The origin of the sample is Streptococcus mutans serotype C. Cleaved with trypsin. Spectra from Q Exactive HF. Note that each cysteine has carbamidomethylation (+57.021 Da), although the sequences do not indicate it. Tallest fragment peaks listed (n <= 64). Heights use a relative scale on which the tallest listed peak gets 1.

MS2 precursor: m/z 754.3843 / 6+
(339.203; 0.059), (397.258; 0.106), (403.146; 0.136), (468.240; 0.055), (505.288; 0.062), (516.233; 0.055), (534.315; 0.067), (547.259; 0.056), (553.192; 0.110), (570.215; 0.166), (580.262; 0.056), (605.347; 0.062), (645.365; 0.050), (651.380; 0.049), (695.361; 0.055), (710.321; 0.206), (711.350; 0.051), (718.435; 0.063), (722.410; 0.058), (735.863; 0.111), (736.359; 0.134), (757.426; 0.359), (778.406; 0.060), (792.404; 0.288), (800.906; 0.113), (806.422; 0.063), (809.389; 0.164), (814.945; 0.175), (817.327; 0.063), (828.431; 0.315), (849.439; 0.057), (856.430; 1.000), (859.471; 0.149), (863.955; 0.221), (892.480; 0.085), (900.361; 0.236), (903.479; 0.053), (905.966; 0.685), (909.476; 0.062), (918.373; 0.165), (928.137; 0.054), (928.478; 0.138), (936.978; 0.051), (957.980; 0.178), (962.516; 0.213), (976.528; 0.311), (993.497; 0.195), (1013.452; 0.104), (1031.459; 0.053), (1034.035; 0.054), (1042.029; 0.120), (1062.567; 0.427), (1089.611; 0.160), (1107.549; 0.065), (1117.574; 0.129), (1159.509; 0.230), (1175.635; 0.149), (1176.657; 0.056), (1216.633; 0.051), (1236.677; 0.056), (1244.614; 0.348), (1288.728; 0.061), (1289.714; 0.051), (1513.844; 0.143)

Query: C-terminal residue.
Lysine, i.e. K.

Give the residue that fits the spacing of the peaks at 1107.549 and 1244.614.
The match is histidine (H): gap 137.065, residue mass 137.059.

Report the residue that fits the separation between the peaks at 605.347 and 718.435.
The match is leucine or isoleucine (L/I): gap 113.088, residue mass 113.084.

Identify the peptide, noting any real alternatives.
1. RADFGYVINAHPELQVILTADDPNNEDPQLISQEIAHHIK, probability 0.99

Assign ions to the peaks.
856.430,b15++
905.966,b16++
1062.567,y9
757.426,y13++
1244.614,b11
792.404,b14++
962.516,b17++
710.321,b6
993.497,y17++
814.945,y14++
570.215,internal PNNED
809.389,b7
1175.635,y10
1513.844,y13
403.146,internal TADD
736.359,b13++ 13C
1042.029,y18++
735.863,b13++
397.258,y3
534.315,y4
1107.549,b10
718.435,y6
806.422,y14-NH3++
605.347,y5
505.288,y13+++
1288.728,y11
339.203,internal PQL
547.259,b5
468.240,internal PELQ
Further peaks fit a co-eluting peptide: ENMHYAATLAGMAFSNAFLGINHSLAHK, 4+, precursor 754.87. Ions: b7 817.327, b8 918.373, y9 976.528, b9 1031.459, y10 1089.611, b11 1159.509, y11 1236.677